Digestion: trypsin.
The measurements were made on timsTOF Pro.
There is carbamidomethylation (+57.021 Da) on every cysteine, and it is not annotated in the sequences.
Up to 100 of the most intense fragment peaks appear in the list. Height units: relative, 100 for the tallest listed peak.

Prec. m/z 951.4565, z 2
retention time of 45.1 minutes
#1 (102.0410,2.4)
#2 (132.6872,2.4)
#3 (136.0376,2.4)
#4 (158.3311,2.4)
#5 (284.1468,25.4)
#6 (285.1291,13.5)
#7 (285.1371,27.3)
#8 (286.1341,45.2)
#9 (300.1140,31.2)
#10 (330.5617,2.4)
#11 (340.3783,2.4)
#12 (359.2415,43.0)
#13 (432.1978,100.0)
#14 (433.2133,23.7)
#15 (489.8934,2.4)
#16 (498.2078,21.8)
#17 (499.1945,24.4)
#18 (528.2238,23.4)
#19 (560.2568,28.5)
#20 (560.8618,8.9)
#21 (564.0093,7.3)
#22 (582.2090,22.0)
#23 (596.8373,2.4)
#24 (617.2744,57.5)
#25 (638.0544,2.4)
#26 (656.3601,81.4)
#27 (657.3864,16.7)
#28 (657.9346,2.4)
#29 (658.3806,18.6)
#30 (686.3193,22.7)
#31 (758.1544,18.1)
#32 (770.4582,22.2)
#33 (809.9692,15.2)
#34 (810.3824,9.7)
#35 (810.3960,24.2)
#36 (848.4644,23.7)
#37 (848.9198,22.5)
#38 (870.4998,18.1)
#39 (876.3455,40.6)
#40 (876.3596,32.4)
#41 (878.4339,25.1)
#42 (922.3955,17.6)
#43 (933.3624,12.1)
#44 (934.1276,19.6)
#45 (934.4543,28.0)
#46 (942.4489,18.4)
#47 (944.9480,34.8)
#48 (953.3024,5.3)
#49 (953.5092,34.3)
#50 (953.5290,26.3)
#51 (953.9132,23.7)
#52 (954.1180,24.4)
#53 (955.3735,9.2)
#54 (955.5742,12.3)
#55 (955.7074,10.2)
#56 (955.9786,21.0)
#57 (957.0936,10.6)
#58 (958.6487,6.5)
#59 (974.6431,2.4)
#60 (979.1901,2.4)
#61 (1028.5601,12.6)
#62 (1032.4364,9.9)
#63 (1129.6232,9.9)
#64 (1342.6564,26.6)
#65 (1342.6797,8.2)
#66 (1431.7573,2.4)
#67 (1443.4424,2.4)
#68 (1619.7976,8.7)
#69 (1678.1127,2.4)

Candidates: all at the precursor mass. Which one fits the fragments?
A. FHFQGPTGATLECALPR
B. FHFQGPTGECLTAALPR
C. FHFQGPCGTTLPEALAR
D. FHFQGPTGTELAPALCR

C. Ion matches (b and y): 5 for A, 5 for B, 10 for C and 5 for D.

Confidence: 99%
Ions assigned: {"359.24": "y3+ +LAR", "656.36": "y6+ +PEA", "870.50": "y8+ +TL", "1028.56": "y10+ +GT", "1342.68": "y13+ +GPC", "285.14": "b2+ +FH", "432.20": "b3+ +F", "560.26": "b4+ +Q", "617.27": "b5+ +G", "1032.44": "b9+", "953.53": "y9-H2O+", "942.45": "prec-H2O++"}